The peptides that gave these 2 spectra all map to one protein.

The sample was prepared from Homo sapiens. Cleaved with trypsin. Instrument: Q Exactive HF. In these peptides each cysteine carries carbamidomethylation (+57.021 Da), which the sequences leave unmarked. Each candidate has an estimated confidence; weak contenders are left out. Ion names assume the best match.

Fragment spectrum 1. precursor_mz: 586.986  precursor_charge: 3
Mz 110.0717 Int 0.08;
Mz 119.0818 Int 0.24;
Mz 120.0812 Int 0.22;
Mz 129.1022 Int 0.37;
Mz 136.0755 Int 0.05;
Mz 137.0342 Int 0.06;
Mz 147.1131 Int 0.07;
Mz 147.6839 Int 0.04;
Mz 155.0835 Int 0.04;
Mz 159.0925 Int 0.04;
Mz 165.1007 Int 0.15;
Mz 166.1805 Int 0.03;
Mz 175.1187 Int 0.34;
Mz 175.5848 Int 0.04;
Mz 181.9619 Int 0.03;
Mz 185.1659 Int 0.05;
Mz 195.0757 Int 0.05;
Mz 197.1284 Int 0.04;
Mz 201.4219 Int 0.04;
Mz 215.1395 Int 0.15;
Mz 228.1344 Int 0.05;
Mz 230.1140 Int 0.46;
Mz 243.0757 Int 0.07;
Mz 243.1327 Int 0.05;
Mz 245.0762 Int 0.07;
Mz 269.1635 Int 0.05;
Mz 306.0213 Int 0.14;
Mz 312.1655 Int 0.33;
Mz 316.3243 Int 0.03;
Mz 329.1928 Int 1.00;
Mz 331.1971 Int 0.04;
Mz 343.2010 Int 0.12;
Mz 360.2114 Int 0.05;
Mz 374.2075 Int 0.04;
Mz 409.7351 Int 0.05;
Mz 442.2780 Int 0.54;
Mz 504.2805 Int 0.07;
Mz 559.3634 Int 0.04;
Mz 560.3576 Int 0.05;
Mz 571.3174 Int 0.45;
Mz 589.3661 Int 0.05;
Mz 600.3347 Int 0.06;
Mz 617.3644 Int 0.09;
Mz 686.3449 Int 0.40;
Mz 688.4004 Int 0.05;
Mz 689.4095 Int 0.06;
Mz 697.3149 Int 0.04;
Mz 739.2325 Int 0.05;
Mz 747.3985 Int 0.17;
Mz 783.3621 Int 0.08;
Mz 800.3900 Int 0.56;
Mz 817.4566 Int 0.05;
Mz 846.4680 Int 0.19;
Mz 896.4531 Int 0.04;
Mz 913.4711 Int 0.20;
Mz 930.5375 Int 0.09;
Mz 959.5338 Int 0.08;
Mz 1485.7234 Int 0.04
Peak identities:
120.0812  imm. F
165.1007  y3²⁺
175.1187  y1
215.1395  internal EL-CO
228.1344  internal LN
230.1140  b2
243.1327  internal EL
245.0762  internal DE
312.1655  y3-NH3
329.1928  y3
343.2010  b3
374.2075  b6²⁺
442.2780  y4
504.2805  internal KEFV
571.3174  y5
600.3347  b5
686.3449  y6
747.3985  b6
783.3621  y7-NH3
800.3900  y7
846.4680  b7
896.4531  y8-NH3
913.4711  y8
Suggested sequence: TQLKEFVLNDELPGR, 99%

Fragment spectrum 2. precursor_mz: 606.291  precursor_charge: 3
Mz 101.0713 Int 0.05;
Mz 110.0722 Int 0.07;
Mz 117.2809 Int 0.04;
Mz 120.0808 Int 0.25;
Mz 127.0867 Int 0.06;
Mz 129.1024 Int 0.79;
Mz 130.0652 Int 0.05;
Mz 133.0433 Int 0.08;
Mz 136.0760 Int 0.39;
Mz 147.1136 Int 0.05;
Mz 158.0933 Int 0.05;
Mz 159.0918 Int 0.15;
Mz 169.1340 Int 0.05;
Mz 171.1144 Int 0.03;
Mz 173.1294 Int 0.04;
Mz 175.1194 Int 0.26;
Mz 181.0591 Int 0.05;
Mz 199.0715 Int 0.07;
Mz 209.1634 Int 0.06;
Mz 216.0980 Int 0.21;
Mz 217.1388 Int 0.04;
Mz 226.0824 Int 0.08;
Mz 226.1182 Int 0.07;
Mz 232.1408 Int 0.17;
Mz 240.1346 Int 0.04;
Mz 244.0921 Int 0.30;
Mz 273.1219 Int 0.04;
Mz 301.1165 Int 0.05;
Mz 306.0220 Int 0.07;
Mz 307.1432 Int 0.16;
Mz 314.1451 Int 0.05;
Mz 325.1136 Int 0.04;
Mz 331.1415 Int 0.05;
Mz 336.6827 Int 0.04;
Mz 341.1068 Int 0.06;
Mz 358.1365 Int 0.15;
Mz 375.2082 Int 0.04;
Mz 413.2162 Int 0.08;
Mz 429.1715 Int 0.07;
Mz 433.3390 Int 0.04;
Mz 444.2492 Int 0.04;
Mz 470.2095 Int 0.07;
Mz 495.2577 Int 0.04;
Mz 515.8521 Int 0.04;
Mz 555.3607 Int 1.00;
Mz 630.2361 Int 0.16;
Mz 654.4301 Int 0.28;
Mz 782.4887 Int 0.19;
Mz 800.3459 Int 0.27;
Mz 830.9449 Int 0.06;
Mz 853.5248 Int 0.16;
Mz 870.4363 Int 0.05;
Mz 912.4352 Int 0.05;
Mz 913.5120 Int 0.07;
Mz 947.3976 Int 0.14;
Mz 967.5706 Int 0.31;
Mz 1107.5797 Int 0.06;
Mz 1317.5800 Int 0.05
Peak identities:
120.0808  imm. F
129.1024  y1-H2O
133.0433  imm. C(cam)
136.0760  imm. Y
147.1136  y1
159.0918  imm. W
240.1346  b2-H2O
307.1432  y2
331.1415  internal GLC
470.2095  y3
630.2361  y4
800.3459  y6
870.4363  b7
947.3976  y7
1317.5800  y10
Suggested sequence: KENKPSWFGLCYCK, 99%

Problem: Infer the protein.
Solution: Flavin-containing monooxygenase 1 (FMO1, Q01740).

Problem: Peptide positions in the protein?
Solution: TQLKEFVLNDELPGR (277-291), KENKPSWFGLCYCK (413-426).

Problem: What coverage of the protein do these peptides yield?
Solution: The protein has 532 residues and they cover 29 of them (5%).